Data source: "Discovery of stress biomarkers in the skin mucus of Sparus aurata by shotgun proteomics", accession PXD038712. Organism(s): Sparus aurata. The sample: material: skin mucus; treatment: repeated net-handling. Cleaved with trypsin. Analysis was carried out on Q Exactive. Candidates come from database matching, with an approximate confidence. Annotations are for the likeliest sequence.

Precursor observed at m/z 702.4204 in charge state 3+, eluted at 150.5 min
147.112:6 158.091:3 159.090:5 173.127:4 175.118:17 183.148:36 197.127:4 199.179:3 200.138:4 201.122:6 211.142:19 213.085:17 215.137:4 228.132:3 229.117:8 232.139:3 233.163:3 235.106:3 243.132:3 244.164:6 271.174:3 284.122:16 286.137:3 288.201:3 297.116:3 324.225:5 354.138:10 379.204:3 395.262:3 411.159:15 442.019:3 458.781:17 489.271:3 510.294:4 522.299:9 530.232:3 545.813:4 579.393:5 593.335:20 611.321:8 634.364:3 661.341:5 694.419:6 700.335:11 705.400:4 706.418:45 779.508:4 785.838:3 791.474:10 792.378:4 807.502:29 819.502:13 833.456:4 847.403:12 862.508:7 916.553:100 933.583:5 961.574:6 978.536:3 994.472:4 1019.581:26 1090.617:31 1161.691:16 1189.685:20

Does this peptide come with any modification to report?
No reportable modification.

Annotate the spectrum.
mz,ion
175.118,y1
288.201,y2
522.299,y4
593.335,y5
706.418,y6
819.502,y7
916.553,y8
458.781,y8 2+
229.117,b2
694.419,b6
807.502,b7
1019.581,b9
510.294,b9 2+
1090.617,b10
545.813,b10 2+
1189.685,b11
158.091,y1-NH3
271.174,y2-NH3
201.122,a2
779.508,a7
1161.691,a11
183.148,int. LP-CO
197.127,int. PV
211.142,int. LP
213.085,int. PD
235.106,int. SF
284.122,int. PDA
286.137,int. DAV
324.225,int. PIL
395.262,int. PILA

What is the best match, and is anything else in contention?
IDLRPVLPDAVPILASFLR [almost certain, 99%]

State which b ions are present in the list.
b2, b6, b7, b9, b10 and b11.

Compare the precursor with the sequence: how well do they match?
The computed m/z is 702.4209; the error is therefore -0.7 ppm.

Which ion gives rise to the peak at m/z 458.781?
m/z 458.781: y8 2+, the last 8 residues (PILASFLR), charge 2+.

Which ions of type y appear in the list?
y1, y2, y4, y5, y6, y7 and y8.